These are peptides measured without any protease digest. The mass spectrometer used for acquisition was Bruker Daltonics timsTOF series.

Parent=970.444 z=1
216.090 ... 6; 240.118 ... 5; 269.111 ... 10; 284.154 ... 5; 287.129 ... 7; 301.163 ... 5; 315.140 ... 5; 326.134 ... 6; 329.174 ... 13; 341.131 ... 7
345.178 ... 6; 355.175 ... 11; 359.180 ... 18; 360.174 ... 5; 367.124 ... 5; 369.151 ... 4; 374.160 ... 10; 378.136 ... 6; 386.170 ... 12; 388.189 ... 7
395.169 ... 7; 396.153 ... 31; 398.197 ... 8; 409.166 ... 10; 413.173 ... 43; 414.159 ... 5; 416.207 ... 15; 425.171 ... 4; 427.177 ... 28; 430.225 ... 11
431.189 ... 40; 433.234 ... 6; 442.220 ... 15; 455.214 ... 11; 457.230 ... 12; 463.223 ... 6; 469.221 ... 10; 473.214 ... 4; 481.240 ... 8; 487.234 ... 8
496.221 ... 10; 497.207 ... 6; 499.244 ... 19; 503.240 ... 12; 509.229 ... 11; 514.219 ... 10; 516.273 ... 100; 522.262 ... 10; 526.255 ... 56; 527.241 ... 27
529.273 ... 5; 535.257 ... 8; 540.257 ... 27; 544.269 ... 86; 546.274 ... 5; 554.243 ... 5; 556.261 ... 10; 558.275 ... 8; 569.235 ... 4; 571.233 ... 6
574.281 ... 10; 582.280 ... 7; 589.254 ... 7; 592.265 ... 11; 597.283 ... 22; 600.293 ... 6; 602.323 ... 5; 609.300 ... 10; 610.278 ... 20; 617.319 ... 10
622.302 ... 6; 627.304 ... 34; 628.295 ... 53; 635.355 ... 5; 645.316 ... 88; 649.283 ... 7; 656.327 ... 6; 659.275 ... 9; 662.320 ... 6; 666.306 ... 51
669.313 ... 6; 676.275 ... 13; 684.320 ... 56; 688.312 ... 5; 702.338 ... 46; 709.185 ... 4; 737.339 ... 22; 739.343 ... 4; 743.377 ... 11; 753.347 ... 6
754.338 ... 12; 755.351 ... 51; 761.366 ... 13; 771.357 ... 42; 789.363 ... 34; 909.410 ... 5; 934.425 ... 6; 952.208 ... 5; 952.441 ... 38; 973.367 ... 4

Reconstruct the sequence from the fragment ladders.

Precursor at m/z 970.444 and 1+, hence neutral mass 969.437 Da.

y ladder (C-terminus first), start = water + proton (19.018):
y2 269.111: +250.093 = a gap consistent with C + F, or S + Y
y3 326.134: +57.023 = G
y4 427.177: +101.043 = T
y5 540.257: +113.080 = L/I
y6 597.283: +57.026 = G
y7 684.320: +87.037 = S
y8 755.351: +71.031 = A
Intact peptide (MH+) less the final y ion: 215.09 = a gap consistent with N + T, or Q + S

b ladder, starting at 1.007 for a proton, read from the N-terminus:
b2 216.090: +215.083 = a gap consistent with N + T, or Q + S
b3 287.129: +71.039 = A
b4 374.160: +87.031 = S
b5 431.189: +57.029 = G
b6 544.269: +113.080 = L/I
b7 645.316: +101.047 = T
b8 702.338: +57.022 = G
b9 789.363: +87.025 = S
MH+ - H2O - last b ion: 163.07 = Y

From these steps alone: [215.083 Da]ASGLTGSY. L = Leu or Ile.

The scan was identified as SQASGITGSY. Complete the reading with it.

- SQ: calculated 215.091, observed 215.083
Peptide mass: 969.440 Da (calculated).

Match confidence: near certain, 99%
Ions assigned: 269.111 (y2), 326.134 (y3), 427.177 (y4), 540.257 (y5), 597.283 (y6), 684.320 (y7), 755.351 (y8), 216.090 (b2), 287.129 (b3), 374.160 (b4), 431.189 (b5), 544.269 (b6), 645.316 (b7), 702.338 (b8), 789.363 (b9), 409.166 (y4-H2O), 522.262 (y5-H2O), 666.306 (y7-H2O), 737.339 (y8-H2O), 413.173 (b5-H2O), 414.159 (b5-NH3), 526.255 (b6-H2O), 527.241 (b6-NH3), 627.304 (b7-H2O), 628.295 (b7-NH3), 771.357 (b9-H2O), 516.273 (a6), 617.319 (a7), 761.366 (a9), 952.441 (p-H2O), 329.174 (internal ASGI)